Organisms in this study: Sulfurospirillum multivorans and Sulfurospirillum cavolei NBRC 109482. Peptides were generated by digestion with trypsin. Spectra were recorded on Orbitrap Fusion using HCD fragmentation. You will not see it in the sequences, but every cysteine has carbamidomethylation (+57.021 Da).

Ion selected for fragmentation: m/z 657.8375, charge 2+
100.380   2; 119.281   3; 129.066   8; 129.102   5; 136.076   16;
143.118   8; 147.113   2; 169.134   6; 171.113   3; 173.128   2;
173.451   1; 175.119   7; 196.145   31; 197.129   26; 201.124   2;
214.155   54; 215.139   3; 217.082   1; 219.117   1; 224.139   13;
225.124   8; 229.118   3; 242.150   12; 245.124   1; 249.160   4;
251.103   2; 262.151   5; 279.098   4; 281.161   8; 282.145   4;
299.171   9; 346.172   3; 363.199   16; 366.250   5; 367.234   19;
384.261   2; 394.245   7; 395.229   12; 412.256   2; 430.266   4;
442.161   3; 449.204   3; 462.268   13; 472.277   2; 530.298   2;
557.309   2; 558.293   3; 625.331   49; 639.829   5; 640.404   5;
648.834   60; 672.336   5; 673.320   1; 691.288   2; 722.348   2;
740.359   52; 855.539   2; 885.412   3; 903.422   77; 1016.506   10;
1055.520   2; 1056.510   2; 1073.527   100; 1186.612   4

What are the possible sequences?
{"QIGLYDYVTSR": "very strong"}

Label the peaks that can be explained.
1073.527 is y9; 903.422 is y7; 648.834 is parent-H2O++; 214.155 is a2; 740.359 is y6; 625.331 is y5; 363.199 is y3; 136.076 is immonium Y; 462.268 is y4; 224.139 is b2-H2O; 242.150 is b2; 395.229 is b4-NH3; 1016.506 is y8; 299.171 is b3; 143.118 is int IG-CO; 225.124 is b2-NH3; 281.161 is b3-H2O; 175.119 is y1; 394.245 is b4-H2O; 672.336 is b6-H2O; 262.151 is y2; 282.145 is b3-NH3; 1186.612 is y10; 279.098 is int YD; 346.172 is y3-NH3; 171.113 is int IG; 449.204 is int GLYD; 885.412 is y7-H2O; 558.293 is b5-NH3; 442.161 is int YDY; 412.256 is b4; 201.124 is int VT; 173.128 is int VT-CO; 1055.520 is y9-H2O; 722.348 is y6-H2O; 384.261 is a4; 557.309 is b5-H2O; 1056.510 is y9-NH3; 251.103 is int YD-CO; 245.124 is y2-NH3; 673.320 is b6-NH3

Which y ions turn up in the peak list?
y1, y2, y3, y4, y5, y6, y7, y8, y9 and y10.

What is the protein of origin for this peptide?
LUD domain-containing protein (SMUL_0980, A0AA86AMC9, Sulfurospirillum multivorans), residues 48 to 58.

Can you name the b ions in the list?
b2, b3 and b4.

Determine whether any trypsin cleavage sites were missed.
The peptide contains none.